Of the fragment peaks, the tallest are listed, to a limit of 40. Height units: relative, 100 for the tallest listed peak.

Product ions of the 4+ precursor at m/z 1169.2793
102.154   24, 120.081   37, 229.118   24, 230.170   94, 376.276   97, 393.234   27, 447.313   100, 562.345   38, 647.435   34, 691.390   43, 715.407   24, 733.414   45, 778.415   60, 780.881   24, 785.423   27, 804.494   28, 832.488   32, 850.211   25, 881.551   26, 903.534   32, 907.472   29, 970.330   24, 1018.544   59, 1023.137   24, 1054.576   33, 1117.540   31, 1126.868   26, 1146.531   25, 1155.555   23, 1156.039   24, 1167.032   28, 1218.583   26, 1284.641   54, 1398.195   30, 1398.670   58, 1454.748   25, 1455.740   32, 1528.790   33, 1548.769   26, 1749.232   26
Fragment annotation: Imm-F = 120.081, DI internal = 229.118, whole tag = 230.170, y1 = 376.276, b1 = 393.234, y2 = 447.313, y3 = 562.345, y4 = 691.390, b5-H2O = 715.407, b5 = 733.414, y5 = 778.415, b6 = 832.488, b7 = 903.534, y6 = 907.472, b8 = 1018.544, b24++ = 1398.195
First choice: [TMT6plex]-YGPVSVADTTGSGAADAK[TMT6plex]DDDDIDLFGS[Phospho]DDEEESEDAK[TMT6plex] (0.45); alternatively [TMT6plex]-YGPVSVADTTGS[Phospho]GAADAK[TMT6plex]DDDDIDLFGSDDEEESEDAK[TMT6plex] (0.25); alternatively [TMT6plex]-YGPVSVADTT[Phospho]GSGAADAK[TMT6plex]DDDDIDLFGSDDEEESEDAK[TMT6plex] (0.15); alternatively [TMT6plex]-YGPVSVADT[Phospho]TGSGAADAK[TMT6plex]DDDDIDLFGSDDEEESEDAK[TMT6plex] (0.05)
Organism: Rattus norvegicus | Measured neutral mass: 4673.088 Da

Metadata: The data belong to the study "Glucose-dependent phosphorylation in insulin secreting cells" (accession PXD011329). Species: Rattus norvegicus. Sample conditions: strain: INS-1E; material: cell lysate; medium: Krebs-Ringer bicarbonate HEPES buffer; extract: TiO2 phosphopeptide-enriched; multiplexed conditions: high glucose 16.7 mM and low glucose 2.5 mM at 5, 30 and 60 min. The protease used was trypsin. Instrument of acquisition: LTQ Orbitrap Elite.